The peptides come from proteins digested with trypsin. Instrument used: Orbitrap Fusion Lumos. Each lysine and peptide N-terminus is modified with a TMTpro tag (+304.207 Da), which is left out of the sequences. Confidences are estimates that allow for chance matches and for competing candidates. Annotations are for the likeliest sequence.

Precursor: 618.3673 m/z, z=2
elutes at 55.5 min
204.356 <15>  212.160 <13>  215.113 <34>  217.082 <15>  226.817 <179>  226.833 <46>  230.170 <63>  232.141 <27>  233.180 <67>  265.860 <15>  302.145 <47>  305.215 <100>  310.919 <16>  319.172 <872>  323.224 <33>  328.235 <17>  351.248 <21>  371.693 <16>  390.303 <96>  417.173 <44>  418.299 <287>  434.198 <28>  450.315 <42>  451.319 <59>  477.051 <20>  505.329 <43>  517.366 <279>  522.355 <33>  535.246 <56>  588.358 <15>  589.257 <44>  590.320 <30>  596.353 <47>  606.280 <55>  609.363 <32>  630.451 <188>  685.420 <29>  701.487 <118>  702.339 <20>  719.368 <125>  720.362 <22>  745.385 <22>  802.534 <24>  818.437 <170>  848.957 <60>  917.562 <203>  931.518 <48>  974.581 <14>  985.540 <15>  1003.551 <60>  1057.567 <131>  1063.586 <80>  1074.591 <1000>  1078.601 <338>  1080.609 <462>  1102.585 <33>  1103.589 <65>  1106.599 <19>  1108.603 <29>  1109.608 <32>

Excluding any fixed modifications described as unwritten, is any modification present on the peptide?
No modifications to list.

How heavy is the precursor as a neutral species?
By the relation M = (m/z − 1.00728) × 2, M is 1234.720 Da.

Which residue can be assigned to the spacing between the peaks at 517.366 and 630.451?
Delta = 113.085; match: leucine or isoleucine (L/I) (residue mass 113.084).

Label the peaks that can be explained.
ion	m/z
y2-NH3	215.113
int. TD	217.082
y2	232.141
y3-NH3	302.145
tag ion	305.215
y3	319.172
a1	390.303
y4-NH3	417.173
b1	418.299
y4	434.198
b2	517.366
y5	535.246
y6-NH3	589.257
y6	606.280
p-H2O^2+	609.363
b3	630.451
b4	701.487
y7-NH3	702.339
y7	719.368
b5	802.534
y8	818.437
b6	917.562

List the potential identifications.
LVIATDSGR (firm, 99%)

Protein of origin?
Uncharacterized protein (Bd0500, Q6MQG8), residues 84 to 92.